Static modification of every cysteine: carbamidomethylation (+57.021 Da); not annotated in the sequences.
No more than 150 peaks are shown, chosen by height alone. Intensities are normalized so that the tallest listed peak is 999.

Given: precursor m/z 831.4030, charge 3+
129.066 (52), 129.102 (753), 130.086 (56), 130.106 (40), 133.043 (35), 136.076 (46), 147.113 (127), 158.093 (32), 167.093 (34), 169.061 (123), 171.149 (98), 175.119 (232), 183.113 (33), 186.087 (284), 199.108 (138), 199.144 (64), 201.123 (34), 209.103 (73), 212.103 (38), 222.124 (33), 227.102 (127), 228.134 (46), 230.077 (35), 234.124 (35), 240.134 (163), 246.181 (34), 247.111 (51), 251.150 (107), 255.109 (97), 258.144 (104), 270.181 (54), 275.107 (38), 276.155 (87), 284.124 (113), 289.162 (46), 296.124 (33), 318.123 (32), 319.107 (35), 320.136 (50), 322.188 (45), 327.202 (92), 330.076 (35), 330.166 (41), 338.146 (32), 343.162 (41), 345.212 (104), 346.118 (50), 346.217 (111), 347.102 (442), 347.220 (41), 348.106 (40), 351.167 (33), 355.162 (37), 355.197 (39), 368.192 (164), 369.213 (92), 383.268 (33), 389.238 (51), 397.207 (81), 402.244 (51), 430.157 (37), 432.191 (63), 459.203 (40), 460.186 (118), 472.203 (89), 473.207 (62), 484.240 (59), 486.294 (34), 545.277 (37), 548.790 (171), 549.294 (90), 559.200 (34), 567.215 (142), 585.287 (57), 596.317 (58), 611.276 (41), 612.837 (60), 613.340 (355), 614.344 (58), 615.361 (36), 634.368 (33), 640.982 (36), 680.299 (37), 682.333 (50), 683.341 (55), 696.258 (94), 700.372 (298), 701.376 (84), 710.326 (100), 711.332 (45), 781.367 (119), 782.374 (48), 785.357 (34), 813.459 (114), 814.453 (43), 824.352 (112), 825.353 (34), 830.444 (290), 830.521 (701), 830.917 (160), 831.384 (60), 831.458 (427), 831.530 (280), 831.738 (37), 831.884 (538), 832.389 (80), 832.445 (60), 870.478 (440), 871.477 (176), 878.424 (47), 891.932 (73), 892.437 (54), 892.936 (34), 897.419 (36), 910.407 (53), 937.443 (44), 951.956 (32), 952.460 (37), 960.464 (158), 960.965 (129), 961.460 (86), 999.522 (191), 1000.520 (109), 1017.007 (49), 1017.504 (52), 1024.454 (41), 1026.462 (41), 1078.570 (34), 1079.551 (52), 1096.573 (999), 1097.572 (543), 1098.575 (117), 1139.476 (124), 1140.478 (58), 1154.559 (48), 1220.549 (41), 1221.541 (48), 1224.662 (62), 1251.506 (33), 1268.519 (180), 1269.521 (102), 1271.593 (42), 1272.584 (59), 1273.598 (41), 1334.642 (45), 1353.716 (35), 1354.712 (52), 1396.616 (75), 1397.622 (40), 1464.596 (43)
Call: GQ(deam)CIIHAENDEKPEGLSPNLNR
Certainty: very high
Modifications: deamidation on Q2 | Molecular formula: C103H166N32O38S | Mass error: +4.4 ppm | Share of listed intensity explained: 54% | From protein: Alpha-fetoprotein (AFP, P02771) | Residues: 311-332 | Order taken from the database: G1-C3, P18-N19
Assignments: y10 (1096.573) | y10 isotope (1097.572) | b3 (347.102) | y8 (870.478) | y5 (613.340) | y6 (700.372) | y1 (175.119) | y9 (999.522) | b11 (1268.519) | y8 isotope (871.477) | y10++ (548.790) | int. EK-H2O (240.134) | y17++ (960.464) | int. PE-CO (199.108) | y17++ isotope (960.965) | int. PE (227.102) | b10 (1139.476) | b2-H2O (169.061) | b7 (781.367) | b4 (460.186) | y10 2nd isotope (1098.575) | y7 (813.459) | int. PEG (284.124) | y9 isotope (1000.520) | int. IH (251.150) | int. EK (258.144) | b11 isotope (1269.521) | b6 (710.326) | y10++ isotope (549.294) | y17++ 2nd isotope (961.460) | y6 isotope (701.376) | int. PEGL (397.207) | b12 (1396.616) | int. HA (209.103) | y16++ (891.932) | a4 (432.191) | y11 (1224.662) | y11++ (612.837) | int. EKPE (484.240) | y5-NH3 (596.317) | y5 isotope (614.344) | b10 isotope (1140.478) | y6-NH3 (683.341) | y16++ isotope (892.437) | b8 (910.407) | y18++ isotope (1017.504) | y10-NH3 (1079.551) | y12 isotope (1354.712) | y3 (402.244) | a6 (682.333) | int. HAE-H2O (320.136) | y18++ (1017.007) | b7 isotope (782.374) | int. NL (228.134) | y2 (289.162) | int. IHA (322.188) | b6 isotope (711.332) | b9 (1024.454) | b3 isotope (348.106) | b12 isotope (1397.622) | int. EKP (355.197) | int. PN (212.103) | int. AEND (430.157) | y12 (1353.716) | int. ND (230.077) | imm C(cam) (133.043) | b3-NH3 (330.076) | a3 (319.107) | int. LS (201.123) | y10-H2O (1078.570) | y16++ 2nd isotope (892.936) | int. LS-H2O (183.113) | int. HAE (338.146) | y1-NH3 (158.093)

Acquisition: The sample analysed here came from Homo sapiens. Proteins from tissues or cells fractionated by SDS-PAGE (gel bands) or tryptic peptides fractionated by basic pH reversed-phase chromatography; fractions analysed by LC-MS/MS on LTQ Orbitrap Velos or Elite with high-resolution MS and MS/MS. Digestion protease: trypsin. Fragmentation type: HCD.